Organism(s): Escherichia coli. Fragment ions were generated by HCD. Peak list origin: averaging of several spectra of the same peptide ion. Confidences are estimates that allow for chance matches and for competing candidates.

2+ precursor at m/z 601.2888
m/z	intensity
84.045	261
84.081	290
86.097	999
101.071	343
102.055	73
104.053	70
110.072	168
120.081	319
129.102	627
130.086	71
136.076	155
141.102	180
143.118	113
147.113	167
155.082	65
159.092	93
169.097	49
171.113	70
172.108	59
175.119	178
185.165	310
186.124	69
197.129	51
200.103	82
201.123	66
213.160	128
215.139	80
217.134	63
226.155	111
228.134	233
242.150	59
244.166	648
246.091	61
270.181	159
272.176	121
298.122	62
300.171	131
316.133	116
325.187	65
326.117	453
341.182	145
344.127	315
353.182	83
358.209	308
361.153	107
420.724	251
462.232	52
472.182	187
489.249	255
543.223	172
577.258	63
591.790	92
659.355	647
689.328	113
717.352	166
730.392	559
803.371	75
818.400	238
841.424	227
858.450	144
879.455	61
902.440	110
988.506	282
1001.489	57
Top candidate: C[Pyro-carbamidomethyl]TVQAGLMNPK
Posterior probability: 99%
Modified residues: cyclised carbamidomethylation on C1 | Calculated mass: 1200.5631 Da | Intensity explained: 65% | Backbone bonds with an ion: 7 of 10 | Taxon: Escherichia coli
What each peak is: {"Q-NH3 immonium": 84.045, "K-NH3 immonium": 84.081, "L/I immonium": 86.097, "Q immonium": 101.071, "M immonium": 104.053, "y1-H2O": 129.102, "y1-NH3": 130.086, "GL-CO internal": 143.118, "y1": 147.113, "GL internal": 171.113, "QA-CO internal": 172.108, "QA internal": 200.103, "TV internal": 201.123, "y2-H2O": 226.155, "VQ internal": 228.134, "AGL internal": 242.150, "y2": 244.166, "MN internal": 246.091, "a3": 316.133, "b3-H2O": 326.117, "y3-NH3": 341.182, "b3": 344.127, "y3": 358.209, "b4": 472.182, "y4": 489.249, "b5": 543.223, "y6": 659.355, "y7": 730.392, "y8-NH3": 841.424, "y8": 858.450}